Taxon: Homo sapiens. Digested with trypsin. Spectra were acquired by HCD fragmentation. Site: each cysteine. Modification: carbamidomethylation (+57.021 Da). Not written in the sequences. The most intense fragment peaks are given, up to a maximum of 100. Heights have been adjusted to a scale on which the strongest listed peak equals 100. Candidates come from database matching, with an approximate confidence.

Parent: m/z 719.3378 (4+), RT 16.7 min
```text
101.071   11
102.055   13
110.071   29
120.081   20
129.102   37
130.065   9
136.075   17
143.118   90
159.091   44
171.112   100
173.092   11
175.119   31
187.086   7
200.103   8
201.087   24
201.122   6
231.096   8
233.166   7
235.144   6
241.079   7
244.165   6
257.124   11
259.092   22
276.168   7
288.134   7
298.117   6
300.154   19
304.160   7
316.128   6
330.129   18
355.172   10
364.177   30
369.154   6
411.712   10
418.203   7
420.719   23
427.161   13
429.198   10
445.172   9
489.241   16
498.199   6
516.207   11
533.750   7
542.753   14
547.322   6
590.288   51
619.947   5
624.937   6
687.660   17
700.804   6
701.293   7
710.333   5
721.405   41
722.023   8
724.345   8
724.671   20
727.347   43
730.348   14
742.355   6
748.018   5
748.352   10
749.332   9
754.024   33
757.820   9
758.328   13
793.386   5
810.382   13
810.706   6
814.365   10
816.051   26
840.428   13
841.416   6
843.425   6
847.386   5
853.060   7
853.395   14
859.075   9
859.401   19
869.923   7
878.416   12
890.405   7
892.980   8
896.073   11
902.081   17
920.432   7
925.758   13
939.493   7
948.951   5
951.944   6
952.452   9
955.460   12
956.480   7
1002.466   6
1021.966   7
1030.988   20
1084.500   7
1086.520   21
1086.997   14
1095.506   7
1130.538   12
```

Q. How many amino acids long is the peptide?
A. A total of 25 residues.

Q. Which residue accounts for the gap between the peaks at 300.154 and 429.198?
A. They sit 129.044 apart, and that matches glutamate (E) (residue mass 129.043).

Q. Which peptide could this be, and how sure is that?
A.
* VAEEWAQGTFKLNSNDEDIHTANER 99%

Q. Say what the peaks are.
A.
m/z 101.071: imm. Q
m/z 102.055: imm. E
m/z 110.071: imm. H
m/z 120.081: imm. F
m/z 143.118: a2
m/z 159.091: imm. W
m/z 171.112: b2
m/z 173.092: internal-TA
m/z 175.119: y1
m/z 200.103: internal-AQ
m/z 201.087: internal-AE
m/z 231.096: internal-EE-CO
m/z 241.079: internal-EE-H2O
m/z 257.124: internal-AQG
m/z 259.092: internal-EE
m/z 276.168: internal-FK
m/z 288.134: internal-EW-CO
m/z 298.117: internal-EW-H2O
m/z 300.154: b3
m/z 304.160: y2
m/z 316.128: internal-EW
m/z 330.129: internal-AEE
m/z 355.172: y6-H2O²⁺
m/z 364.177: y6²⁺
m/z 411.712: y7-H2O²⁺
m/z 418.203: y3
m/z 420.719: y7²⁺
m/z 427.161: internal-EEW-H2O
m/z 429.198: b4
m/z 445.172: internal-EEW
m/z 489.241: y4
m/z 516.207: internal-AEEW
m/z 533.750: y9-H2O²⁺
m/z 542.753: y9²⁺
m/z 590.288: y5
m/z 687.660: y18³⁺
m/z 700.804: y12²⁺
m/z 727.347: y6
m/z 730.348: y19³⁺
m/z 754.024: y20³⁺
m/z 757.820: y13²⁺
m/z 758.328: y13²⁺ 13C
m/z 814.365: b7
m/z 816.051: y21³⁺
m/z 840.428: y7
m/z 878.416: y15²⁺
m/z 902.081: y23³⁺
m/z 925.758: y24³⁺
m/z 951.944: y16²⁺
m/z 952.452: y16²⁺ 13C
m/z 955.460: y8
m/z 1002.466: y17²⁺
m/z 1030.988: y18²⁺
m/z 1084.500: y9
m/z 1130.538: y20²⁺

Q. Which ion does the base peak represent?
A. mz=171.112; ion=b2; description=the first 2 residues (VA), charge 1+